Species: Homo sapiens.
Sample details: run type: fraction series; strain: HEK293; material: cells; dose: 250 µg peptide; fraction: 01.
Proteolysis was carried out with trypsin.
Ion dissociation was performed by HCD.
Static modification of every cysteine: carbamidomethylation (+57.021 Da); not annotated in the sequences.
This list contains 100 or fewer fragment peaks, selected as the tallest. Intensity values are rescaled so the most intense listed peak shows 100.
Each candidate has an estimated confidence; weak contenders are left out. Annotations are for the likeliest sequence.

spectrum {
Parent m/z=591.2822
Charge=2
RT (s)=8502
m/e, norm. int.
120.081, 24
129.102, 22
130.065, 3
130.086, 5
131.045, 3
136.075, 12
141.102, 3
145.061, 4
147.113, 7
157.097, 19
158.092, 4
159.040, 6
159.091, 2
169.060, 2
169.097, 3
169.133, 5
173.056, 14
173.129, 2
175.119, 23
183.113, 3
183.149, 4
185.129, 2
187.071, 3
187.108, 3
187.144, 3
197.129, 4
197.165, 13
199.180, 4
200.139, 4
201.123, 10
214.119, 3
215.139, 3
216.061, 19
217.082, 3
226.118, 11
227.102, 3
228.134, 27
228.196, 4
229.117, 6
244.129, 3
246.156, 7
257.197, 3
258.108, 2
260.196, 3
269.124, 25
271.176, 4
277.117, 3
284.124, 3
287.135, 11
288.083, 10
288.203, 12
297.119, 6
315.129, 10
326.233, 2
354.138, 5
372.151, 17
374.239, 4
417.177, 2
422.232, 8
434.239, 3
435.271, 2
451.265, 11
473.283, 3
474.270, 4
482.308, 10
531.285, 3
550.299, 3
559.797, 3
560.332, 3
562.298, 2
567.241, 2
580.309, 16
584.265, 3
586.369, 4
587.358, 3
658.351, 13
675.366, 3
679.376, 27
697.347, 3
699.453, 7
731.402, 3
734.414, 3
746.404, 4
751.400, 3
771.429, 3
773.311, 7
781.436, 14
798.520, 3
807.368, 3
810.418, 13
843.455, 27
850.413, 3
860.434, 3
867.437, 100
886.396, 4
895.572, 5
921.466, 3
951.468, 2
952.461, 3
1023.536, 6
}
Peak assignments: 129.102 [GV-CO internal] | 131.045 [a1] | 136.075 [Y immonium] | 157.097 [GV internal] | 158.092 [y1-NH3] | 159.040 [b1] | 175.119 [y1] | 201.123 [VE-CO internal] | 214.119 [GVG internal] | 216.061 [b2] | 229.117 [VE internal] | 271.176 [y2-NH3] | 287.135 [a3] | 288.203 [y2] | 297.119 [b3-H2O] | 315.129 [b3] | 354.138 [b4-H2O] | 372.151 [b4] | 417.177 [GMVE internal] | 434.239 [y3-NH3] | 451.265 [y3] | 562.298 [y4-H2O] | 580.309 [y4] | 679.376 [y5] | 810.418 [y6] | 850.413 [y7-NH3] | 867.437 [y7] | 1023.536 [y9]
First choice: [+43.0058]-DGVGMVEYLR, probability 99%
Modifications: carbamylation on the N-terminus
Molecular formula: C50H80N14O17S
Calculated monoisotopic mass: 1180.5547 Da
Matched intensity: 49%
From protein: Serine/arginine-rich splicing factor 9 (SRSF9, Q13242)
Organism: Homo sapiens
Observed mass: 1180.550 Da
Order taken from the database: none